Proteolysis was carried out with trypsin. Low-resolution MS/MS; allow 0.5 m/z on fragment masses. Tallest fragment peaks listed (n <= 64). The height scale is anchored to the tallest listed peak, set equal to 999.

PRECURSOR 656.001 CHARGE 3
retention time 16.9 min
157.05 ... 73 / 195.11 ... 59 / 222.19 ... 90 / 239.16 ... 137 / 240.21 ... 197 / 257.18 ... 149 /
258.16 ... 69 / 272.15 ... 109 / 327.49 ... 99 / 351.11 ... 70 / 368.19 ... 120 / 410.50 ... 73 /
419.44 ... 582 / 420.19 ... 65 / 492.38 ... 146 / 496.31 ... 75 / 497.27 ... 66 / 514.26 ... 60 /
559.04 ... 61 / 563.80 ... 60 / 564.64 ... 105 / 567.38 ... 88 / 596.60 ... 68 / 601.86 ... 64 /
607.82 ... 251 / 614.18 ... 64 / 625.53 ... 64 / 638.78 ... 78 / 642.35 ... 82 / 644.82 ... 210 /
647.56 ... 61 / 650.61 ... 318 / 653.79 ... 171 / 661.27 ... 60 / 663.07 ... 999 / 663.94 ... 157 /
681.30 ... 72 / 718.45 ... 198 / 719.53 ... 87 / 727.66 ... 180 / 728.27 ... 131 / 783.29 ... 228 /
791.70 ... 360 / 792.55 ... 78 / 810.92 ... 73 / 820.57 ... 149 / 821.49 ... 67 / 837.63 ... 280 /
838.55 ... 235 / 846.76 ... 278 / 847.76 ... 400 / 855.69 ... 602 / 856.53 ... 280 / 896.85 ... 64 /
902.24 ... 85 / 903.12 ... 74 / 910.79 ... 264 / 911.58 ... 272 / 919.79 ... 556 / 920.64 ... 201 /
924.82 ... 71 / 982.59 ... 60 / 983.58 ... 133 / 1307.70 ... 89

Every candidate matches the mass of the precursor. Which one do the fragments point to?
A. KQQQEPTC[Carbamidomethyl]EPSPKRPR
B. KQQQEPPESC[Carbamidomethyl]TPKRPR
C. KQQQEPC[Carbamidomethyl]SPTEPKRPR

A (KQQQEPTC[Carbamidomethyl]EPSPKRPR). Number of matched b and y ions: 16 for A, 13 for B and 13 for C.

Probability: 0.99
Identified fragments: 239.16: b2-H2O+ | 240.21: b2-NH3+ | 257.18: b2+ | 272.15: y2+ | 327.49: y5++ | 368.19: b3-NH3+ | 419.44: y7++ | 496.31: b4-NH3+ | 563.80: y9++ | 625.53: b5-NH3+ | 642.35: b5+ | 663.07: y11++ | 718.45: y12-H2O++ | 727.66: y12++ | 791.70: y13++ | 820.57: y7-NH3+ | 821.49: y7-NH3+ isotope | 837.63: y7+ | 846.76: y14-H2O++ | 847.76: b14++ | 855.69: y14++ | 896.85: b15++ | 910.79: y15-H2O++ | 919.79: y15++ | 982.59: b8-H2O+ | 1307.70: y11-NH3+